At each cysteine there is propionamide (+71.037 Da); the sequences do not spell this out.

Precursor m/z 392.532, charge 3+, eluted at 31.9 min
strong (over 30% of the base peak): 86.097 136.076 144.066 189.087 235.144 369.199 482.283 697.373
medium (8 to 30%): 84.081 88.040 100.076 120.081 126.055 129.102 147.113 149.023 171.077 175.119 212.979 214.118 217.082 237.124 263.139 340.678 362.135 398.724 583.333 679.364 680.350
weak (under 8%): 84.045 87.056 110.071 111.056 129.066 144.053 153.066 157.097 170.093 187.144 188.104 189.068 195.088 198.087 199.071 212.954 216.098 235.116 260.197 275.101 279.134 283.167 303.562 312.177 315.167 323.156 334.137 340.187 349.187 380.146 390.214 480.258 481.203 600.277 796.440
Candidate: DTYVNTIGHR
Probability: 99%
Chemical formula: C50H78N16O17
Monoisotopic mass: 1174.5731 Da
Matched intensity: 73%
Bonds covered: 8 of 9
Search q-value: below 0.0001
Residues the ladder does not order: D1-T2
What each peak is:
86.097 immonium L/I
87.056 immonium N
88.040 a(1)+
110.071 immonium H
136.076 immonium Y
175.119 y(1)+
188.104 int. NT-CO
189.087 a(2)+
195.088 int. GH
198.087 int. NT-H2O
199.071 b(2)-H2O+
214.118 int. VN
216.098 int. NT
217.082 b(2)+
235.144 int. YV-CO
263.139 int. YV
283.167 y(5)-H2O++
312.177 y(2)+
315.167 int. VNT
340.187 y(6)-H2O++
340.678 y(6)-NH3++
349.187 y(6)++
362.135 b(3)-H2O+
369.199 y(3)+
380.146 b(3)+
390.214 y(7)-NH3++
398.724 y(7)++
480.258 y(8)++
482.283 y(4)+
583.333 y(5)+
679.364 y(6)-H2O+
680.350 y(6)-NH3+
697.373 y(6)+
796.440 y(7)+

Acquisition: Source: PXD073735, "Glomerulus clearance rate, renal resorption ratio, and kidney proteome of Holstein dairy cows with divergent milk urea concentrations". The material is from Bos taurus. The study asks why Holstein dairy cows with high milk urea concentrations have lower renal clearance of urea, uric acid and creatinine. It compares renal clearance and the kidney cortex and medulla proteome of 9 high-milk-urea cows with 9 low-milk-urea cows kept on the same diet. Protease used: trypsin. These spectra were measured on Q Exactive HF.